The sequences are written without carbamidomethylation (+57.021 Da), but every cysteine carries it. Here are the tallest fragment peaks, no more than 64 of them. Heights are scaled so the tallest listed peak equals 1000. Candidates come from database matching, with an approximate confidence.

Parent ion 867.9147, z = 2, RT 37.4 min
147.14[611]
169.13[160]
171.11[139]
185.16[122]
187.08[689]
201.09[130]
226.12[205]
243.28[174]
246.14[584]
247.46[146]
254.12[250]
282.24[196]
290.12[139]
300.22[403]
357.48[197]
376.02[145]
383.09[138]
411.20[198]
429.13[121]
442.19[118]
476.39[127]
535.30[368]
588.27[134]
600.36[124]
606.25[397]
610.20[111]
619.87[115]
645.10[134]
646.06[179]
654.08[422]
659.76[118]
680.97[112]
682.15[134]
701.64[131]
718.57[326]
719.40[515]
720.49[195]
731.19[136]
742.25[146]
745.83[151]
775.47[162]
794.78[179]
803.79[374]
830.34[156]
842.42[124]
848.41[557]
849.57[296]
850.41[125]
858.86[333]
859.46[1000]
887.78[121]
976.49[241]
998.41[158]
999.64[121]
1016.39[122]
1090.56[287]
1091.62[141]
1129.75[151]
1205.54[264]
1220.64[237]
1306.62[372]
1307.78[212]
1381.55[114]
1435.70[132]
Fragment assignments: y1 +K at 147.14; y2 +V at 246.14; y4 +CE at 535.30; y5 +A at 606.25; y6 +L at 719.40; y7 +E at 848.41; y8 +K at 976.49; y9 +N at 1090.56; y10 +D at 1205.54; y11 +T at 1306.62; y11²⁺ at 654.08; y12 +E at 1435.70; y12²⁺ at 718.57; y14²⁺ +GL at 803.79; b2 +Q[Deamidated]G at 187.08; b3 +L at 300.22; b4 +E at 429.13; b9 at 1016.39; b12²⁺ +LAC at 680.97; y5-H2O at 588.27; b2-H2O at 169.13; b3-H2O at 282.24; b4-H2O at 411.20; b7-NH3 at 742.25; b9-H2O at 998.41; precursor-H2O²⁺ at 858.86; y6 13C at 720.49; y7 13C at 849.57; y9 13C at 1091.62; y11 13C at 1307.78
Candidates, best first: {"Q[Deamidated]GLETDNKELACEVK": 0.98}
PTMs: deamidation on Q1
Formula: C71H119N19O29S
Monoisotopic mass: 1733.8142 Da
Cleavages seen: 14 of 14
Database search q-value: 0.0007
Protein match: Myosin-10 (MYH10, P35580)
Location: 1227-1241
Observed mass: 1733.815 Da
Residues whose order the peaks leave open: none

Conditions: The sample under study is from Homo sapiens. Conditions of this sample: strain: iPSC-derived neural progenitor line GM8330-8; material: nuclear fraction; treatment: CHD8 immunoprecipitation (antibody NB100-60418, C-terminal); extract: co-immunoprecipitate, in-gel trypsin digest. Enzyme used for proteolysis: trypsin. MS instrument: Orbitrap Fusion | fragmentation: HCD. Expect fragment mass errors of up to 0.5 m/z.